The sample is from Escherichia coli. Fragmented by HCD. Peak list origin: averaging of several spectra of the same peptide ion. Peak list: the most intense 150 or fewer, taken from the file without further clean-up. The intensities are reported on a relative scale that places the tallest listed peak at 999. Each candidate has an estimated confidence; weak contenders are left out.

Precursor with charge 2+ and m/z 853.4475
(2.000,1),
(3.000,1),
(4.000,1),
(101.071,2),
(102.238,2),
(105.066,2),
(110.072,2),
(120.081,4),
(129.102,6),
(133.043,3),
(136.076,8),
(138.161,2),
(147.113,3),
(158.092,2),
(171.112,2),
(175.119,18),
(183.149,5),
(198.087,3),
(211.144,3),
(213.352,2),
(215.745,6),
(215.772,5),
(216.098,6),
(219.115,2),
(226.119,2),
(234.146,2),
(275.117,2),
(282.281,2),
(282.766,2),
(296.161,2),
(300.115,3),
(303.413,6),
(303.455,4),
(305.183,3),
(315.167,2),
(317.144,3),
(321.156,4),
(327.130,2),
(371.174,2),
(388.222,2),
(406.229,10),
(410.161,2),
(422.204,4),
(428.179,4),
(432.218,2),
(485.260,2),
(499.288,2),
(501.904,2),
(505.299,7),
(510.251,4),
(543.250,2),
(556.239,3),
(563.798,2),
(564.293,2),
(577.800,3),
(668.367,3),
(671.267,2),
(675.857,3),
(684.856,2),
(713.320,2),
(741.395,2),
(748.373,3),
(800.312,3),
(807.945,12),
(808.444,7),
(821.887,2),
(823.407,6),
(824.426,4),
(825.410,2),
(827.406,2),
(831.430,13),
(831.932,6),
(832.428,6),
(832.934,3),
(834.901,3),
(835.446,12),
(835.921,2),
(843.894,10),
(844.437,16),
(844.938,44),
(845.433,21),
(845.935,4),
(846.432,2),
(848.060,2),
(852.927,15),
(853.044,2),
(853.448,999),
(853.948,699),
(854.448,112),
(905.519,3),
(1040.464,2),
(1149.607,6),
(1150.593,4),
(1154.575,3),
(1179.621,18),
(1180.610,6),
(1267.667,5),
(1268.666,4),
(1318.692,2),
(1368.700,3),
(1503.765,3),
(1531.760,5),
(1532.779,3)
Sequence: PIC(cam)RPIC(cam)SGLLTYR, probability 99%
Mods: carbamidomethylation on C3 and carbamidomethylation on C7
Molecular formula: C74H124N22O20S2
Share of listed intensity explained: 89%
Order not shown by the fragments: P1-I2, P5-I6, C7-L10
Fragment ions: 133.043 -> immonium C(cam) | 136.076 -> immonium Y | 158.092 -> y1-NH3 | 171.112 -> GL internal | 175.119 -> y1 | 183.149 -> a2 | 211.144 -> b2 | 317.144 -> C(cam)R internal | 321.156 -> y2-NH3 | 371.174 -> b3 | 422.204 -> y3-NH3 | 485.260 -> y8++ | 510.251 -> b4-NH3 | 577.800 -> b10++ | 668.367 -> y11++ | 675.857 -> b12-H2O++ | 684.856 -> b12++ | 748.373 -> y12++ | 844.437 -> prec-H2O++ | 844.938 -> prec-NH3++ | 845.433 -> prec-NH3++ isotope | 845.935 -> prec-NH3++ 2nd isotope | 846.432 -> prec-NH3++ 3rd isotope | 853.448 -> prec++ | 853.948 -> prec++ isotope | 854.448 -> prec++ 2nd isotope | 1154.575 -> b10 | 1179.621 -> y10 | 1180.610 -> y10 isotope | 1267.667 -> b11 | 1268.666 -> b11 isotope | 1318.692 -> y11-NH3 | 1368.700 -> b12 | 1503.765 -> a13 | 1531.760 -> b13 | 1532.779 -> b13 isotope